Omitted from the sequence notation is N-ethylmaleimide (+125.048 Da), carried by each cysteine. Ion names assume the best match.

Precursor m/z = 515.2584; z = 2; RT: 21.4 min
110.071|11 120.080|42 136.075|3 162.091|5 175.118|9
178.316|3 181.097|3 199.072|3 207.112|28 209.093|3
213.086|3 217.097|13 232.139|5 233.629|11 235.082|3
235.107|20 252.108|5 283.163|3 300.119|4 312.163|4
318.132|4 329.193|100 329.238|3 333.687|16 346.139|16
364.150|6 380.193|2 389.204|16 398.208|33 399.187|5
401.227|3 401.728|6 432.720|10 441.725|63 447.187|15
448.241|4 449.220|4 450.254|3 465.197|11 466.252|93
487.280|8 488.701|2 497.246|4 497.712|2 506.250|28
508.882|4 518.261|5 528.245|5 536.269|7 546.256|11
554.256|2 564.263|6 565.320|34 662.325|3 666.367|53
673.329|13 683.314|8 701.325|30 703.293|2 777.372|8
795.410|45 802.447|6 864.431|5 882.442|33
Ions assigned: 110.071 imm. H; 120.080 imm. F; 175.118 y1; 207.112 a2; 217.097 b2-H2O; 232.139 y2; 233.629 y4++; 235.107 b2; 283.163 y5++; 300.119 internal SET-H2O; 312.163 y3-NH3; 318.132 internal SET; 329.193 y3; 333.687 y6++; 346.139 b3-H2O; 364.150 b3; 389.204 y7-H2O++; 398.208 y7++; 432.720 y8-H2O++; 441.725 y8++; 447.187 b4-H2O; 448.241 y4-H2O; 449.220 y4-NH3; 465.197 b4; 466.252 y4; 506.250 precursor-H2O++; 536.269 a5; 546.256 b5-H2O; 564.263 b5; 565.320 y5; 666.367 y6; 673.329 a6; 683.314 b6-H2O; 701.325 b6; 795.410 y7; 864.431 y8-H2O; 882.442 y8
Candidate: FSETVHPGR
Confidence: secure
Modified residues: none; Formula: C45H68N14O14; Calculated monoisotopic mass: 1028.5039 Da; Explained intensity: 89%; Bonds covered: 8 of 8; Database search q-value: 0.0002; Measured neutral mass: 1028.502 Da; Order not fixed by the main ion series: none

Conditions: The study covers Yarrowia lipolytica and Rhodotorula toruloides. Experimental condition: strain: IFO0880; material: cells; method: label-free data-dependent acquisition, Orbitrap Fusion Lumos. The proteins had been digested by trypsin. Ions fragmented via HCD.